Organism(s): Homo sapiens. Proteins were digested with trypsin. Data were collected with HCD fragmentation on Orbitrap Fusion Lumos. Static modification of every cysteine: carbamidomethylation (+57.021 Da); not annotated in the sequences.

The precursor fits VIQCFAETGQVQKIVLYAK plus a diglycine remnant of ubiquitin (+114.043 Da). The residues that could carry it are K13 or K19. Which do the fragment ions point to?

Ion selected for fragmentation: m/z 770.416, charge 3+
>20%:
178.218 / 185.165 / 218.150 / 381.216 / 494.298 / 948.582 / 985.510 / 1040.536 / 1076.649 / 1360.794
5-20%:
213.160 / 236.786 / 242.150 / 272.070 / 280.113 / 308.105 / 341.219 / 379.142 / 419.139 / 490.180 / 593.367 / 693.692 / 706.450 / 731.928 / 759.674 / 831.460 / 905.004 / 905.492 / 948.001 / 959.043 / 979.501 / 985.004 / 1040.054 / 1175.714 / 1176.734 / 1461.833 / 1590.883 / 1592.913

Assigned site K13: VIQCFAETGQVQK(gg)IVLYAK. The evidence from y2 at 218.150, y3 at 381.216 and y4 at 494.298 fits K13 and not K19.

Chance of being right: 99%
Ion assignments:
185.165 → a2
213.160 → b2
218.150 → y2
242.150 → internal IQ
280.113 → internal CF-CO
308.105 → internal CF
341.219 → b3
379.142 → internal CFA
381.216 → y3
494.298 → y4
593.367 → y5
706.450 → y6
831.460 → y14++
905.004 → y15++
948.582 → y7
985.004 → y16++
985.510 → y16++ iso1
1040.536 → y17-NH3++
1076.649 → y8
1175.714 → y9
1360.794 → y11
1461.833 → y12
1590.883 → y13